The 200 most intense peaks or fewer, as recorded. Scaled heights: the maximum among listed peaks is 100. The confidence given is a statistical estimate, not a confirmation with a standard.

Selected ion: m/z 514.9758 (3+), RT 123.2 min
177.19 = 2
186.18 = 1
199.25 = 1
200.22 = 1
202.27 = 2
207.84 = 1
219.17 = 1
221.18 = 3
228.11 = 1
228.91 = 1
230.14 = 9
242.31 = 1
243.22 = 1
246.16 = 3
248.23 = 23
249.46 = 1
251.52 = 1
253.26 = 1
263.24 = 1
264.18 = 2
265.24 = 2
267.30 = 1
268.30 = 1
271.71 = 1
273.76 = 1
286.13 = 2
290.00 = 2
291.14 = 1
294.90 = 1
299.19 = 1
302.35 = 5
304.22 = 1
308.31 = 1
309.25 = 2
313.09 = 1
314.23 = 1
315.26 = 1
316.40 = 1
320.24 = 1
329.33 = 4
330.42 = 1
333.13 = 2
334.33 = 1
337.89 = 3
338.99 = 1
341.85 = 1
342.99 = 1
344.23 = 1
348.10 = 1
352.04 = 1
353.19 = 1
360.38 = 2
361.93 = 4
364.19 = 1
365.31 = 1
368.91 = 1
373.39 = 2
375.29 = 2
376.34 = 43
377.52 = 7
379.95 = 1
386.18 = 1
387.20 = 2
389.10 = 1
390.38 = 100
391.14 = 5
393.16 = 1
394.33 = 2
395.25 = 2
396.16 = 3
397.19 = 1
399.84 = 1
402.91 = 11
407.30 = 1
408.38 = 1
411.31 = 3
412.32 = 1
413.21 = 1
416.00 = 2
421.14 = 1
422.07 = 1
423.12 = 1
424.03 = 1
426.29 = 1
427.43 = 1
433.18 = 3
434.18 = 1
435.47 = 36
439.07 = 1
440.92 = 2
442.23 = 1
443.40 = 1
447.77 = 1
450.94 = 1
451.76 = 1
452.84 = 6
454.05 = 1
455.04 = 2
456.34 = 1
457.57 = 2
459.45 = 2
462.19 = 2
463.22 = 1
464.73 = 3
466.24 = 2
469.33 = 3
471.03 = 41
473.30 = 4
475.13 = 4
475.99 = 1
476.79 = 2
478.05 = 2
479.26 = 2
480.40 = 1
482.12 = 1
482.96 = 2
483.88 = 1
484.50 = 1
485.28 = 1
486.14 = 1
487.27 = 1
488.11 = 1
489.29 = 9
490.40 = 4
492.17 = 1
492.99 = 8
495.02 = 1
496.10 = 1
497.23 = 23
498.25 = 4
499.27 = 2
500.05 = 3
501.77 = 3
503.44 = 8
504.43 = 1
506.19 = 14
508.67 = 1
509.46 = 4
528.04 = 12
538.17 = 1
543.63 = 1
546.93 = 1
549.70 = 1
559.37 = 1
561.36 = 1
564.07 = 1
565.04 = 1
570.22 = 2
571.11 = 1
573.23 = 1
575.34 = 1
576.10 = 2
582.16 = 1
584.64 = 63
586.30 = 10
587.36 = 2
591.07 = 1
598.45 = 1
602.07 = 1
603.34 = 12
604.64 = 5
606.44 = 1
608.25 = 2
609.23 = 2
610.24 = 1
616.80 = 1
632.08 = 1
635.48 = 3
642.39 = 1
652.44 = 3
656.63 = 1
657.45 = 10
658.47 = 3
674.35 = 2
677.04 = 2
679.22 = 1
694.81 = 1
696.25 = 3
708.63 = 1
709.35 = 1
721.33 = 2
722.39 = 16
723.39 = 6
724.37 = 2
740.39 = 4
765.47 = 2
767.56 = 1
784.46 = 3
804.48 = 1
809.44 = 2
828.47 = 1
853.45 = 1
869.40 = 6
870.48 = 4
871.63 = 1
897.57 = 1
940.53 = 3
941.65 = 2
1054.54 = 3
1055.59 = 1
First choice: (+229.16)-MTFLFANLK(+229.16), near certain
Modified residues: a TMT 6/10/11-plex tag on the N-terminus and a TMT 6/10/11-plex tag on K9 | Theoretical neutral mass: 1541.9046 Da | Bonds covered: 6 of 8 | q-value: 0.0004
Peak annotations: 376.34: y1; 377.52: y1+i; 402.91: y5-NH3(2+); 411.31: y5(2+); 435.47: b5(2+); 471.03: b6(2+); 489.29: y2; 490.40: y2+i; 528.04: b7(2+); 584.64: b8(2+); 586.30: y3-NH3; 587.36: y3-NH3+i; 603.34: y3; 609.23: b3; 657.45: y4-NH3; 658.47: y4-NH3+i; 722.39: b4; 723.39: b4+i; 869.40: b5; 870.48: b5+i; 940.53: b6; 941.65: b6+i; 1054.54: b7; 1055.59: b7+i

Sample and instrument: The sample analysed here came from Homo sapiens. Experimental condition: material: cells; health: high grade serous ovarian cancer; extract: acetyl-lysine peptide enrichment (acetylome); multiplexed conditions: cell line pairs (platinum-sensitive and resistant), carboplatin 8 h, 24 h or vehicle, plus bridge channel. Protease for the digest: trypsin. The peptide ions were fragmented by CID; the mass spectrometer was Orbitrap Fusion. The fragment scans are low resolution (about ±0.5 m/z).